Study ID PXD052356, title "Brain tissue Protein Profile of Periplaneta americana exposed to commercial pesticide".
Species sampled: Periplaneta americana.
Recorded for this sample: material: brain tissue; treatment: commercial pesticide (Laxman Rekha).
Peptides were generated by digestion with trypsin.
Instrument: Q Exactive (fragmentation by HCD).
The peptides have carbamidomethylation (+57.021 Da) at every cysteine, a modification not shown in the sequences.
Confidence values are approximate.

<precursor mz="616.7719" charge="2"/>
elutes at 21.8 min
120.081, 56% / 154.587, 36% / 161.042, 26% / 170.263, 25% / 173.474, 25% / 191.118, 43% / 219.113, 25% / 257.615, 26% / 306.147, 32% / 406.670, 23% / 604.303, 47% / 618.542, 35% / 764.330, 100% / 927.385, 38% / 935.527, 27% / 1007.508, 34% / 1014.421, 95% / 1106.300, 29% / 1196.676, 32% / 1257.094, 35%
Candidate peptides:
  AFSYCGVGSER (fairly confident)
Mods: only the fixed ones
Calculated monoisotopic mass: 1231.5292 Da
Precursor error: +0.1 ppm
Share of listed intensity explained: 55%
Measured neutral mass: 1231.529 Da
Order taken from the database: A1-F2, G6-R11
Peak labels: imm. F (120.081); a2 (191.118); b2 (219.113); b3 (306.147); y6 (604.303); y7 (764.330); y8 (927.385); y9 (1014.421)